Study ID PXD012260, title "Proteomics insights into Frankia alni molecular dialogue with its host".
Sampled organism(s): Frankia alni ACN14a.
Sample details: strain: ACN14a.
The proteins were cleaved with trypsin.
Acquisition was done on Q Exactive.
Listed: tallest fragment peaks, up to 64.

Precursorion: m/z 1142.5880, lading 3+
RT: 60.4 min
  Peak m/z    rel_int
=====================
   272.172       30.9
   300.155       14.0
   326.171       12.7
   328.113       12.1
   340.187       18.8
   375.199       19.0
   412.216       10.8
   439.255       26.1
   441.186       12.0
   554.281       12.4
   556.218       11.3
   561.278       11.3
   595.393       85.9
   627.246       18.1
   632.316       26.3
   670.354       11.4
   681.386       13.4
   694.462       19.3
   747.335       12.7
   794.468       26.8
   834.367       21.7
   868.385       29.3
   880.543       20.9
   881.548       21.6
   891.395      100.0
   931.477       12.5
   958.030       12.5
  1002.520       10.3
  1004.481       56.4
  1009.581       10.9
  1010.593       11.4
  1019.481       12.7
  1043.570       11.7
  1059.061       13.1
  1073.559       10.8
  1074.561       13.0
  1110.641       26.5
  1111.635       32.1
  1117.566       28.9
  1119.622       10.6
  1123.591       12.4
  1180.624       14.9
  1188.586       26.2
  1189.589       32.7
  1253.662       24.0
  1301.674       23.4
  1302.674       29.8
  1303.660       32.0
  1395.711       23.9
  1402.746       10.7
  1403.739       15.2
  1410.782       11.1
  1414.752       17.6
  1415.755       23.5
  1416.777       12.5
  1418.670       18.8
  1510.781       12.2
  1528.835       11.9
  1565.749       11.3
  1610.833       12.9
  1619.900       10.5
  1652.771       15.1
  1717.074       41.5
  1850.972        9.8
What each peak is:
326.171 → int EVP
340.187 → int IEP
375.199 → y3
439.255 → int PLEV
561.278 → y4
632.316 → y5
794.468 → b7
891.395 → y8
1004.481 → y9
1117.566 → y10
1119.622 → b10
1418.670 → y12
1565.749 → y13
1652.771 → y14
Candidate: IIEPLEVPDLLALQTQSFDWLIGSDAWAER (prob. 90%)
Modified residues: none
Calculated monoisotopic mass: 3424.7555 Da
Precursor error: -3.9 ppm
Matched intensity: 29%
Backbone bonds with an ion: 11 of 29
Protein: DNA-directed RNA polymerase subunit beta (rpoB, Q0RRT0)
Stretches of unproven order: I1-V7, P8-L10, L11-Q16, D19-W20, G23-D25, A28-R30